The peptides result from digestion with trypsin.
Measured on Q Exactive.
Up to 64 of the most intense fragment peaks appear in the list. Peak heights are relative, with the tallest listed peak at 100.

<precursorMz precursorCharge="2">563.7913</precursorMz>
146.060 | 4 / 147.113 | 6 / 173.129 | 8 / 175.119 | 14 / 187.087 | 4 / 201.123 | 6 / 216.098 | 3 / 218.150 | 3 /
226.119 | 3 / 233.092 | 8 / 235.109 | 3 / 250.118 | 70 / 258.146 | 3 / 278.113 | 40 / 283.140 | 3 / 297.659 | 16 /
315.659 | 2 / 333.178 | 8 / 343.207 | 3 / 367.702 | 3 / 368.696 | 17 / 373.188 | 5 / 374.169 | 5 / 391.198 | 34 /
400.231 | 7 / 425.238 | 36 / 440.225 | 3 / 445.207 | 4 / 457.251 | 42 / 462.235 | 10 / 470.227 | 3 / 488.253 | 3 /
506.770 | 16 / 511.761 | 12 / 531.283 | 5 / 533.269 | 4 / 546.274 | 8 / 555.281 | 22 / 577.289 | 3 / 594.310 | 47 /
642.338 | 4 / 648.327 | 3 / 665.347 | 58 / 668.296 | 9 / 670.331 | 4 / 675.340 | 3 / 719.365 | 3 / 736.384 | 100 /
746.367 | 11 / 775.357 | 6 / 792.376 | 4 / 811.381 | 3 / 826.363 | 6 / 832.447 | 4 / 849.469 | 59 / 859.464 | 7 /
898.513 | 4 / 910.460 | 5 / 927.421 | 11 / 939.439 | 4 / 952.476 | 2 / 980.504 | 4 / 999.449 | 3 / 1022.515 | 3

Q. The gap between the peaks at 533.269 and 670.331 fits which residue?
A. A gap of 137.062 fits histidine (H), residue mass 137.059.

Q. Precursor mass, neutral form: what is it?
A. The calculation (m/z − 1.00728) × 2 returns 1125.568 Da.

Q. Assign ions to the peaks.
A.
| m/z | ion |
|---|---|
| 175.119 | y1 |
| 343.207 | y3 |
| 400.231 | y4 |
| 457.251 | y5 |
| 594.310 | y6 |
| 297.659 | y6^2 |
| 665.347 | y7 |
| 333.178 | y7^2 |
| 736.384 | y8 |
| 368.696 | y8^2 |
| 849.469 | y9 |
| 425.238 | y9^2 |
| 506.770 | y10^2 |
| 278.113 | b2 |
| 391.198 | b3 |
| 462.235 | b4 |
| 533.269 | b5 |
| 670.331 | b6 |
| 440.225 | y5-17 |
| 577.289 | y6-17 |
| 648.327 | y7-17 |
| 719.365 | y8-17 |
| 832.447 | y9-17 |
| 373.188 | b3-18 |
| 374.169 | b3-17 |
| 445.207 | b4-17 |
| 250.118 | a2 |
| 642.338 | a6 |
| 555.281 | parent-17^2 |
| 226.119 | GPA internal |
| 283.140 | GGPA internal |

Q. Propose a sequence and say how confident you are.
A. NYLAAHGGPAR
ID confidence: 0.99

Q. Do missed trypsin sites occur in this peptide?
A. No missed cleavages.

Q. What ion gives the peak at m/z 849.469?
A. The signal at m/z 849.469 corresponds to y9, namely the last 9 residues (LAAHGGPAR), charge 1+.

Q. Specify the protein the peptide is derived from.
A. Coiled-coil protein (C24_LOCUS10909, A0A5S9X7I1), residues 12 to 22; the same sequence is also encoded elsewhere (other genes: 1).